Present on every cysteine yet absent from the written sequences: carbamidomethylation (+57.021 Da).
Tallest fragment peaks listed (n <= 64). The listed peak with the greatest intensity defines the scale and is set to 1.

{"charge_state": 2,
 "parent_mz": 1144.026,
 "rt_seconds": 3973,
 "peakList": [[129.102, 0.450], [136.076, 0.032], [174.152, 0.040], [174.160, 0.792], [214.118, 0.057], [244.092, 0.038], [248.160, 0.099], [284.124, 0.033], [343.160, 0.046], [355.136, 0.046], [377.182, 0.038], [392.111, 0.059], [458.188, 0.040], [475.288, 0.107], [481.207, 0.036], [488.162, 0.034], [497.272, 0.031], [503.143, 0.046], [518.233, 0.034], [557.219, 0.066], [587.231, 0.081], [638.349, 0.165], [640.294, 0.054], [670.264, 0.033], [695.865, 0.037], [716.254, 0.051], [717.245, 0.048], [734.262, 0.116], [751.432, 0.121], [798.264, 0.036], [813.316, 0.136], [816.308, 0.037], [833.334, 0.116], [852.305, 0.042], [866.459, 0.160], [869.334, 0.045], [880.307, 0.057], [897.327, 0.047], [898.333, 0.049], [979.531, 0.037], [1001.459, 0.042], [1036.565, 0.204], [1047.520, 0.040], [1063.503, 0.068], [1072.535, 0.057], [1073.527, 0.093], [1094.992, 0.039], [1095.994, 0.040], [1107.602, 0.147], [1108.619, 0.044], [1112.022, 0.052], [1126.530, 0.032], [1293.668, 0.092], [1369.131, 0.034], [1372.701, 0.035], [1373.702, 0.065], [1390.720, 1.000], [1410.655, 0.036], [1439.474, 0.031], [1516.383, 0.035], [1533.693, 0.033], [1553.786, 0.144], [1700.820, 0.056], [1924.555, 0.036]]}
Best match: VNEDEM[+15.9949]YPGEAGIDIYNLTK
Match confidence: confident
Could also be: none found
Formula: C99H151N23O37S | Share of listed intensity explained: 65% | Bonds covered: 14 of 19 | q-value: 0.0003 | Observed mass: 2286.037 Da | Order taken from the database: V1-N2, G9-E10, G12-I13, N17-L18, T19-K20
Identified fragments: 248.16 -> y2, 475.29 -> y4, 638.35 -> y5, 751.43 -> y6, 866.46 -> y7, 1036.57 -> y9, 1107.60 -> y10, 1293.67 -> y12, 1390.72 -> y13, 695.87 -> y13(2+), 1553.79 -> y14, 1700.82 -> y15, 214.12 -> b2, 343.16 -> b3, 458.19 -> b4, 587.23 -> b5, 734.26 -> b6, 897.33 -> b7, 129.10 -> y1-H2O, 1372.70 -> y13-H2O, 1373.70 -> y13-NH3, 670.26 -> b6-CH4SO, 716.25 -> b6-H2O, 717.25 -> b6-NH3, 833.33 -> b7-CH4SO, 880.31 -> b7-NH3, 869.33 -> a7, 1112.02 -> parent-CH4SO(2+), 244.09 -> internal NE, 284.12 -> internal PGE, 392.11 -> internal DEM[+15.9949], 488.16 -> internal NEDE, 136.08 -> immonium Y, 898.33 -> b7 isotope

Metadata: Digestion protease: trypsin. Acquisition was done on Q Exactive HF.